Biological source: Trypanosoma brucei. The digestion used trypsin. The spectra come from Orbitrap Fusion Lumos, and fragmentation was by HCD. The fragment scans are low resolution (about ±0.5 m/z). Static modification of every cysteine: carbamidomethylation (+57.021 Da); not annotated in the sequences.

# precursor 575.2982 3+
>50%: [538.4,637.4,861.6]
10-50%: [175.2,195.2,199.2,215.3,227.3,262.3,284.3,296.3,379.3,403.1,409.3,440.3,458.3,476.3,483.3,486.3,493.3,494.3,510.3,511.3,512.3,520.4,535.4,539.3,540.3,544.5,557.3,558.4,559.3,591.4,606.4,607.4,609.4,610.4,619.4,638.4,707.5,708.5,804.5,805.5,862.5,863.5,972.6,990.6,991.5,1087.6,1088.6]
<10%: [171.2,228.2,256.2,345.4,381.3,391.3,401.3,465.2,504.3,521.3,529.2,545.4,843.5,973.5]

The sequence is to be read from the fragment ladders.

The 3+ precursor at m/z 575.2982 corresponds to a neutral mass of 1722.873 Da.

y series, read from the C-terminus, starting from water plus a proton (19.018):
y1 175.2: +156.2 = R
y3 379.3: +204.1 = a gap that could be F + G, or G + M(+15.99)
y4 493.3: +114.0 = N
y5 606.4: +113.1 = L/I
y6 707.5: +101.1 = T
y7 804.5: +97.0 = P
y8 861.6: +57.1 = G
y9 990.6: +129.0 = E
y10 1087.6: +97.0 = P
MH+ exceeds the last y ion by 636.3, corresponding to a gap, not read here

b ions, from the N-terminus, starting at a proton (1.007):
b2 195.2: +194.2 = a gap that could be G + H, or P + P
b3 296.3: +101.1 = T
b4 409.3: +113.0 = L/I
b5 538.4: +129.1 = E
b6 637.4: +99.0 = V

Together the steps give <gap 194.2>TLEVPEGPTLN<gap 204.1>R, with each open stretch written as its mass. L is written for L/I.

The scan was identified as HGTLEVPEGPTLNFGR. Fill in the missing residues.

- HG: calculated 194.080, observed 194.2
- FG: calculated 204.090, observed 204.1
The whole peptide comes to 1722.869 Da, against 1722.873 measured.

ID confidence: high, 99%
Interpreted peaks: y1 175.2, y3 379.3, y4 493.3, y5 606.4, y6 707.5, y7 804.5, y8 861.6, y9 990.6, y10 1087.6, y10^2+ 544.5, b2 195.2, b3 296.3, b4 409.3, b5 538.4, b6 637.4, y4-NH3 476.3, y8-H2O 843.5, y9-H2O 972.6, b4-H2O 391.3, b5-H2O 520.4, b6-H2O 619.4, a4 381.3, a5 510.3, a6 609.4, y4 iso1 494.3, b5 iso1 539.3, y5 iso1 607.4, b6 iso1 638.4, y6 iso1 708.5, y7 iso1 805.5, y8 iso1 862.5, y9-H2O iso1 973.5, y9 iso1 991.5, y10 iso1 1088.6